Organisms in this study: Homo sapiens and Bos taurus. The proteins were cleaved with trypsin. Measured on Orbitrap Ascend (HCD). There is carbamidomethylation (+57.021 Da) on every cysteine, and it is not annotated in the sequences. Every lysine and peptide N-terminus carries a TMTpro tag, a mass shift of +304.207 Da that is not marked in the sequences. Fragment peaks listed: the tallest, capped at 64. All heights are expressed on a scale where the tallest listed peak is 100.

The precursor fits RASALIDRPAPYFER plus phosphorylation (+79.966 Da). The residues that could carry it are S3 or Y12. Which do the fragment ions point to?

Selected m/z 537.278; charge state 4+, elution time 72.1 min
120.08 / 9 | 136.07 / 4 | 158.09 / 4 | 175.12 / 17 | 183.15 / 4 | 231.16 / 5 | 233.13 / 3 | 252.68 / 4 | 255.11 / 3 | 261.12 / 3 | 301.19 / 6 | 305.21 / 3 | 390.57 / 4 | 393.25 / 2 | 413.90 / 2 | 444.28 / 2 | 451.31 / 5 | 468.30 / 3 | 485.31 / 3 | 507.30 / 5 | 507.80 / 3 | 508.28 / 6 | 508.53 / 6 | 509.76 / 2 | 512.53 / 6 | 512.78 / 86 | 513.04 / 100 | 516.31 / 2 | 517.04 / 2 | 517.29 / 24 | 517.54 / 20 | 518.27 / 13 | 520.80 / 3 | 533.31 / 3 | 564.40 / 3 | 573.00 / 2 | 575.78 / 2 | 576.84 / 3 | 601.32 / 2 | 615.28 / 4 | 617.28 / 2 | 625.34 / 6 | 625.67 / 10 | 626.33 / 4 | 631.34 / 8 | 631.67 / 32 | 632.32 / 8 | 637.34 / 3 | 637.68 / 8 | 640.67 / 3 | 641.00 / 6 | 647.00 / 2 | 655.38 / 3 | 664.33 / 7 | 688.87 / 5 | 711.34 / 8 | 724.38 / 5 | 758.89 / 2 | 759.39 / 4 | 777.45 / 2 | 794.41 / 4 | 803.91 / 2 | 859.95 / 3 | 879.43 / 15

site: S3 | peptide: RAS[+79.9663]ALIDRPAPYFER. The observation of y8^2+ at 518.27, y10^2+ at 632.32 and y7 at 879.43 is consistent with S3 and inconsistent with Y12.

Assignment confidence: 99%
Peaks accounted for:
y1 175.12
y5 711.34
y7 879.43
y8^2+ 518.27
y9^2+ 575.78
y10^2+ 632.32
y11^2+ 688.87
y12^2+ 724.38
b1^2+ 231.16
y1-NH3 158.09
y8-NH3^2+ 509.76
y13-H3PO4^2+ 758.89
y14-H3PO4^2+ 794.41
b3-H3PO4^2+ 301.19
b5-H3PO4^2+ 393.25
b7-H3PO4^2+ 507.30
b8-H2O^2+ 625.34
prec-H3PO4^4+ 512.78
Imm-F 120.08
Imm-Y 136.07
tag ion 305.21
prec-H3PO4^4+ iso1 513.04
y13-H3PO4^2+ iso1 759.39